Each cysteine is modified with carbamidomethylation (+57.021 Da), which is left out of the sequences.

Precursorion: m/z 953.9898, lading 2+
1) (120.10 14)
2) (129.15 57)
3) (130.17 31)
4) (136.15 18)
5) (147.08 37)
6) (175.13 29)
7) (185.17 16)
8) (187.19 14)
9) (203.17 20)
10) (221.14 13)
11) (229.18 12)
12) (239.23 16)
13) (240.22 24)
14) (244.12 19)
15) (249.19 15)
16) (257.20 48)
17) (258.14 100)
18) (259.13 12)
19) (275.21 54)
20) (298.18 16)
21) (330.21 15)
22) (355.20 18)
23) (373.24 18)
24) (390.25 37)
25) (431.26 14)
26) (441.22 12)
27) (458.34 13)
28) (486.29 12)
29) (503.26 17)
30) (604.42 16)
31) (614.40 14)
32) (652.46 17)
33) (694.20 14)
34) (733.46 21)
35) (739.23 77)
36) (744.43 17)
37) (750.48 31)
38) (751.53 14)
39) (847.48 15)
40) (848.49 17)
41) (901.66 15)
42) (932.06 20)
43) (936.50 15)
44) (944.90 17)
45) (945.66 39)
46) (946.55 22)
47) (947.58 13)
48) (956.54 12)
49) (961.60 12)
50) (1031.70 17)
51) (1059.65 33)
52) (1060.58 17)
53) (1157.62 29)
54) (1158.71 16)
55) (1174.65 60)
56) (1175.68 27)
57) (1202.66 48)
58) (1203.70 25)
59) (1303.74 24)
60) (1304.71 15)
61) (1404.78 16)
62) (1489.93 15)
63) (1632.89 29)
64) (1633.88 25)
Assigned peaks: 147.08 y1 +K; 275.21 y2 +Q; 390.25 y3 +D; 503.26 y4 +L; 604.42 y5 +T; 733.46 y6 +E; 848.49 y7 +D; 961.60 y8 +I; 1060.58 y9 +V; 1157.62 y10 +P; 739.23 y12²⁺ +YR; 203.17 b2 +TT; 431.26 b4 +LD; 750.48 b6 +YR; 847.48 b7 +P; 1059.65 b9 +VI; 1174.65 b10 +D; 1303.74 b11 +E; 652.46 b11²⁺; 1404.78 b12 +T; 1632.89 b14 +LD; 129.15 y1-H2O; 257.20 y2-H2O; 373.24 y3-NH3; 486.29 y4-NH3; 185.17 b2-H2O; 298.18 b3-H2O; 175.13 a2; 944.90 precursor-H2O²⁺; 136.15 immonium Y; 751.53 b6 M+1; 1158.71 y10 M+1; 1175.68 b10 M+1; 1304.71 b11 M+1; 1633.88 b14 M+1
Interpretation: TTLDYRPVIDETLDQK
Certainty: very high
Molecular formula: C83H135N21O30 | Mass error: -1.7 ppm | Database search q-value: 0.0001 | Organism: Exaiptasia diaphana | Neutral mass: 1905.965 Da | Residues the ladder does not order: L3-D4, Y5-R6

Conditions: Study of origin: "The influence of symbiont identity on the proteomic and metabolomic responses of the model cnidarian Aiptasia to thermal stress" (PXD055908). The sample is from Exaiptasia diaphana. Sample conditions: material: host tissue fraction (symbionts removed). Digested with trypsin. Instrument: Orbitrap Fusion Lumos, HCD. Fragment m/z values are accurate only to about 0.5.